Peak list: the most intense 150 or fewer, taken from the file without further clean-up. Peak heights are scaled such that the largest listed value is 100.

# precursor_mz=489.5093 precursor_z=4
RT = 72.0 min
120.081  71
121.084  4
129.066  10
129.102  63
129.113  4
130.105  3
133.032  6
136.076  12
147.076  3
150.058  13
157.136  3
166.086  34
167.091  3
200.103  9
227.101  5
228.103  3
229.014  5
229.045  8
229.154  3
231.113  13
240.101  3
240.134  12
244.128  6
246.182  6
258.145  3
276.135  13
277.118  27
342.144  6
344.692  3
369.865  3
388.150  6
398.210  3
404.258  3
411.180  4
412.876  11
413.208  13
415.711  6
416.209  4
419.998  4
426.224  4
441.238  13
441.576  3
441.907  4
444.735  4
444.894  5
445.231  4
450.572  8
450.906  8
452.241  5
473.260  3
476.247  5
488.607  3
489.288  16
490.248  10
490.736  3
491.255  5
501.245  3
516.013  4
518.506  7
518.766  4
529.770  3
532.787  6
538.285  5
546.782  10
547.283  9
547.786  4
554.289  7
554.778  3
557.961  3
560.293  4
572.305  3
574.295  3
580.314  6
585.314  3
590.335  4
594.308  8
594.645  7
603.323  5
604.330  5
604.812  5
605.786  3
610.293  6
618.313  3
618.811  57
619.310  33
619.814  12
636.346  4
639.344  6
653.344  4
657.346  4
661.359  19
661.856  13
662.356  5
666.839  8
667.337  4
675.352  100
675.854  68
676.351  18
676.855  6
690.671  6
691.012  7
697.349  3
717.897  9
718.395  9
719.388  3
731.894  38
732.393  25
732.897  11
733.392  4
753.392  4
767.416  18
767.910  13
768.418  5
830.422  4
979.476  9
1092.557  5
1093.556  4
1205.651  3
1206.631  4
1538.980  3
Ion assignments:
  675.35 b11++
  120.08 imm. F
  675.85 b11++ iso1
  618.81 b10++
  731.89 b12++
  166.09 y1
  619.31 b10++ iso1
  277.12 y2-NH3
  732.39 b12++ iso1
  767.42 b13++
  676.35 b11++ iso2
  413.21 b10+++ iso1
  276.14 y2-H2O
  240.13 b2-H2O
  619.81 b10++ iso2
  412.88 b10+++
  732.90 b12++ iso2
  200.10 int AQ
  450.57 b11+++
  450.91 b11+++ iso1
  666.84 b11-NH3++
  554.29 b9++
  676.86 b11++ iso3
  610.29 b10-NH3++
  227.10 int EP
  129.11 imm. R
  121.08 imm. F iso1
  667.34 b11-NH3++ iso1
  411.18 int HLC[Carbamidomethyl]
  369.87 b9+++
  258.15 b2
  167.09 y1 iso1
Call: KEPVSRHLC[Carbamidomethyl]ELLAQQF (confidence 90%)
Mods: carbamidomethylation on C9
Precursor mass error: -0.7 ppm
Intensity explained: 54%
Backbone bonds with an ion: 7 of 15
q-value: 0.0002
Source protein: AP-2 complex subunit alpha-1 (AP2A1, O95782)
Residues: 962-977
Organism: Homo sapiens
Neutral mass: 1954.008 Da

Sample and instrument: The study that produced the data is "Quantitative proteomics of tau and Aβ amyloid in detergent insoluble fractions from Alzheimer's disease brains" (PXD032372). Sample origin: Homo sapiens. Conditions of this sample: material: frontal cortex; clinical group: Alzheimer's disease. Proteolysis was carried out with Lys-N. These are HCD spectra acquired on Orbitrap Eclipse.